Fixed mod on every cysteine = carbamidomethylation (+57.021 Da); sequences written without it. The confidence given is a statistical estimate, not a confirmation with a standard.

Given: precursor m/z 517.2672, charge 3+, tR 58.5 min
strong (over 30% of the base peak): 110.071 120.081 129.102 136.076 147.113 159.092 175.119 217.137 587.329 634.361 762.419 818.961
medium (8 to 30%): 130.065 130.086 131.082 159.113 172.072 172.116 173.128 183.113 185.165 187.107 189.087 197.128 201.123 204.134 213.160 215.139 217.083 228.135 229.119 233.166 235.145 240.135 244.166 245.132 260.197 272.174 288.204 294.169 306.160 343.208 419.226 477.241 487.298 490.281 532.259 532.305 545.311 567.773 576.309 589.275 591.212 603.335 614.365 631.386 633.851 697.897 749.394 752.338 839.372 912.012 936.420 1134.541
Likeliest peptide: KVSWLPSYGPEMR
How sure: firm
Alternative assignments: none found
Mods: none | Elemental formula: C71H108N18O19S | Monoisotopic mass: 1548.7759 Da | Intensity explained: 18% | Cleavages seen: 7 of 12 | Precursor neutral mass: 1548.780 Da | Residues the ladder does not order: K1-L5, P10-E11
Fragment annotation: 136.076: imm(Y); 159.092: imm(W); 175.119: y1; 306.160: y2; 532.259: y4; 589.275: y5; 614.365: b5; 752.338: y6; 839.372: y7; 936.420: y8

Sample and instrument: Digestion was done with trypsin. The peptide ions were fragmented by HCD; the mass spectrometer was Orbitrap Exploris 480.